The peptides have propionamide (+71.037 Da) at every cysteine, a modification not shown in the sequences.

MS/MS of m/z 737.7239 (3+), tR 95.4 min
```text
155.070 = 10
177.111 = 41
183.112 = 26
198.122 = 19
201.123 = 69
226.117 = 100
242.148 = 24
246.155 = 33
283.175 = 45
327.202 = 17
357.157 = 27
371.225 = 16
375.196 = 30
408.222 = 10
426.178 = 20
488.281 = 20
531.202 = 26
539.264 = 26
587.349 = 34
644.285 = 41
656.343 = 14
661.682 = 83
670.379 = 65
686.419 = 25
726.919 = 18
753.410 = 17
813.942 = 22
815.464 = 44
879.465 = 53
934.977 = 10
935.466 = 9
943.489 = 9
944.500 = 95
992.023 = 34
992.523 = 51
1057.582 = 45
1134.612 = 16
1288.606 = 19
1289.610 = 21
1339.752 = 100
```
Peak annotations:
y2 246.155
y3 375.196
y4 488.281
y5 587.349
y6 686.419
y7 815.464
y8 944.500
y9 1057.582
y12 1339.752
y12^2 670.379
y13^2 726.919
y14^2 813.942
y15^2 879.465
y16^2 943.489
y17^2 992.023
y17^3 661.682
y16-NH3^2 934.977
a2 201.123
int. PQ-CO 198.122
int. PQ 226.117
int. PGK 283.175
int. PQM 357.157
int. KIE 371.225
int. PQMC 531.202
int. PQMCI 644.285
y17^2+i 992.523
Suggested sequence: EVPQMCIPGKIEEVVLEAR
Reliability: 99%
Could also be: n/a
Bonds covered: 14 of 18
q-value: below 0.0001
Protein match: Glycogen debranching enzyme (AGL, P35573)
Species: Homo sapiens
Observed mass: 2210.150 Da
Residues the ladder does not order: E1-V2, P8-K10, A18-R19

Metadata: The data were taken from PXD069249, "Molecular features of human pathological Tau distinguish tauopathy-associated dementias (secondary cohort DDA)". Sample: Homo sapiens. Brain homogenised, sarkosyl-insoluble fraction isolated, FASP digestion with trypsin, C18 desalting; nanoLC (120 min gradient, C18) on Q Exactive, label-free DDA with HCD. Experimental condition: material: brain tissue, Brodmann area 39; extract: sarkosyl-insoluble fraction; clinical group: Pick's disease. The peptides result from digestion with trypsin. Fragment spectra were generated by HCD and measured on Q Exactive HF.